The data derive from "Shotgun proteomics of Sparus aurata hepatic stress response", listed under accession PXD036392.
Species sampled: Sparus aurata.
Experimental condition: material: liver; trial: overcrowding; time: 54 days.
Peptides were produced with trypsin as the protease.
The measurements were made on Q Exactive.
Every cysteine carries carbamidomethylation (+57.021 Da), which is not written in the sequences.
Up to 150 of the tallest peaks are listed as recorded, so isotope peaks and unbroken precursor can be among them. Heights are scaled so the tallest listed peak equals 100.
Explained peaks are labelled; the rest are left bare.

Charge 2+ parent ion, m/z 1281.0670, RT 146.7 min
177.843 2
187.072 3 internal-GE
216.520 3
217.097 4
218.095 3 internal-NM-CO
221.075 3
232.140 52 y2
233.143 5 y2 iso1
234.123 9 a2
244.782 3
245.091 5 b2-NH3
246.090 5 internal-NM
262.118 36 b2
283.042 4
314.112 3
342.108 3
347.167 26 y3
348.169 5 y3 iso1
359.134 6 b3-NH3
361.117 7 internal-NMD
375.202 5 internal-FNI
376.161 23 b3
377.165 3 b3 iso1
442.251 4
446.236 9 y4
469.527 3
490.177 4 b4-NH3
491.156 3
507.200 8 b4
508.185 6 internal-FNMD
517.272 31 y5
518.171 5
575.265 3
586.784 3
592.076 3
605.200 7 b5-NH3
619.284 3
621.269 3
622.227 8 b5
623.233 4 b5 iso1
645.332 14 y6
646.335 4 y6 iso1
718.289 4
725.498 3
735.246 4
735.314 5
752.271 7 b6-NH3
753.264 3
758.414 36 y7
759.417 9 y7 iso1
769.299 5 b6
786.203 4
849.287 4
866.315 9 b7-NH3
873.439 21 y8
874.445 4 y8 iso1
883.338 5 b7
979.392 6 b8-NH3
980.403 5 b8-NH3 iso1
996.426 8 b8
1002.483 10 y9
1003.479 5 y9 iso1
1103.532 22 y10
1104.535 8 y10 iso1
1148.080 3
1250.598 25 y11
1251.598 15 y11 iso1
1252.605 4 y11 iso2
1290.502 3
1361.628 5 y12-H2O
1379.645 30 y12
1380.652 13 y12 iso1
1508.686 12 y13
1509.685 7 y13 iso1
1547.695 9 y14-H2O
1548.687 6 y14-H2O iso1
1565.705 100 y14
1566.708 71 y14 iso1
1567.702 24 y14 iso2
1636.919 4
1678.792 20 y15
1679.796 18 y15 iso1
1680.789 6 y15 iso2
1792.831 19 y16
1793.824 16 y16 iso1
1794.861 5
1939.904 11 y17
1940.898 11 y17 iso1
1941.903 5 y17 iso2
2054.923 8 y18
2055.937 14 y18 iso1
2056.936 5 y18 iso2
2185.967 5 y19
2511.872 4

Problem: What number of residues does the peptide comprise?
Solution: It contains 22 residues.

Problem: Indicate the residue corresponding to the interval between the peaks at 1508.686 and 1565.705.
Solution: For a gap of 57.019, the match is glycine (G), with residue mass 57.021.

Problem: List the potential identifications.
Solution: NFNMDFNIGEEFTEDLQAVDGR
Conf.: 99%

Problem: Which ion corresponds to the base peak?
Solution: Identity of m/z 1565.705: y14 - the last 14 residues (GEEFTEDLQAVDGR), charge 1+.